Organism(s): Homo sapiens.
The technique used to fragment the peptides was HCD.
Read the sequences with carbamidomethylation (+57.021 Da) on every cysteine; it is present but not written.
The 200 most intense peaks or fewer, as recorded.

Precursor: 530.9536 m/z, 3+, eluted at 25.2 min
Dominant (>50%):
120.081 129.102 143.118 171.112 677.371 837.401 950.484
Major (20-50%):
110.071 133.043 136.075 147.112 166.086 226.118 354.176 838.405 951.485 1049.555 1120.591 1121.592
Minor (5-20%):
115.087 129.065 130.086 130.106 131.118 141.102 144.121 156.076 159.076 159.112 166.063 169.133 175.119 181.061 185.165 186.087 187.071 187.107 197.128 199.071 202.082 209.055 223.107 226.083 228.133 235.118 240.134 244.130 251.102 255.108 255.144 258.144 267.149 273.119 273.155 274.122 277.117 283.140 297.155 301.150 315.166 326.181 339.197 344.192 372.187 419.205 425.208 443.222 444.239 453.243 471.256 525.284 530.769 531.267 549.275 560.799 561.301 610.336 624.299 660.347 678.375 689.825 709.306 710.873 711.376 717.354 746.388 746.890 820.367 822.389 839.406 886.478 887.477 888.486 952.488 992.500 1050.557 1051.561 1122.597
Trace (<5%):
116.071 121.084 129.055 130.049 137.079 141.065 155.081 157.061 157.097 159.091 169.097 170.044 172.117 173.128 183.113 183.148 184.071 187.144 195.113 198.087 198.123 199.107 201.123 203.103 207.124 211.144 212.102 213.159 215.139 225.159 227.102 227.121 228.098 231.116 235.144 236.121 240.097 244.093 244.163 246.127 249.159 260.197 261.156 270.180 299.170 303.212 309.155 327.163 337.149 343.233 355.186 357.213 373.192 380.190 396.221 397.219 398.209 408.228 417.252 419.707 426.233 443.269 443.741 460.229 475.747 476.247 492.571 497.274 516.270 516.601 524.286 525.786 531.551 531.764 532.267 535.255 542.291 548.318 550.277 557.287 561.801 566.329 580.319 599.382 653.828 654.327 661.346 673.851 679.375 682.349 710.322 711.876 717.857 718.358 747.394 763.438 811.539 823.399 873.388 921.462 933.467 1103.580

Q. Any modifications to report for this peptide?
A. No modification to report.

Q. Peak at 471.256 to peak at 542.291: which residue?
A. A residue mass of 71.037, that of alanine (A), matches the observed gap of 71.035.

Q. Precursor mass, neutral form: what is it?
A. Taking the proton mass 1.00728 off the m/z and then multiplying by 3 gives 1589.839 Da.

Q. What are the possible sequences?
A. VAGGSVAVLCPYNRK, probability 0.99

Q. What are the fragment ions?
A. internal-AG at 129.065 | y1-H2O at 129.102 | y1-NH3 at 130.086 | y1-H2O iso1 at 130.106 | immonium C(cam) at 133.043 | immonium Y at 136.075 | immonium Y iso1 at 137.079 | a2 at 143.118 | a2 iso1 at 144.121 | y1 at 147.112 | internal-SV-CO at 159.112 | internal-SV-H2O at 169.097 | b2 at 171.112 | b2 iso1 at 172.117 | internal-GGS-H2O at 184.071 | internal-VL-CO at 185.165 | internal-AGG at 186.087 | internal-SV at 187.107 | internal-GGS at 202.082 | internal-VL at 213.159 | internal-GSV-H2O at 226.118 | internal-GSV-H2O iso1 at 227.121 | b3 at 228.133 | internal-SVA-H2O at 240.134 | internal-GSV at 244.130 | internal-LC-CO at 246.127 | internal-SVA at 258.144 | internal-VAV at 270.180 | internal-AGGS at 273.119 | internal-LC at 274.122 | internal-GGSV at 301.150 | y2 at 303.212 | internal-GSVA at 315.166 | a5 at 344.192 | b5-H2O at 354.176 | internal-SVAV at 357.213 | b5 at 372.187 | internal-VLC at 373.192 | y3 at 417.252 | y6++ at 419.205 | y6++ iso1 at 419.707 | b6-H2O at 453.243 | b6 at 471.256 | y7++ at 475.747 | y7++ iso1 at 476.247 | b7-H2O at 524.286 | y8++ at 525.284 | y8++ iso1 at 525.786 | internal-PYNR at 531.267 | internal-PYNR iso1 at 532.267 | b7 at 542.291 | y9++ at 560.799 | y9++ iso1 at 561.301 | y9++ iso2 at 561.801 | y4 at 580.319 | y10++ at 610.336 | y5-NH3 at 660.347 | y5-NH3 iso1 at 661.346 | y12-NH3++ at 673.851 | y5 at 677.371 | y5 iso1 at 678.375 | y5 iso2 at 679.375 | y13++ at 710.873 | y13++ iso1 at 711.376 | y13++ iso2 at 711.876 | y14++ at 746.388 | y14++ iso1 at 746.890 | y14++ iso2 at 747.394 | y6 at 837.401 | y6 iso1 at 838.405 | y6 iso2 at 839.406 | y7-NH3 at 933.467 | y7 at 950.484 | y7 iso1 at 951.485 | y7 iso2 at 952.488 | y8 at 1049.555 | y8 iso1 at 1050.557 | y8 iso2 at 1051.561 | y9 at 1120.591 | y9 iso1 at 1121.592 | y9 iso2 at 1122.597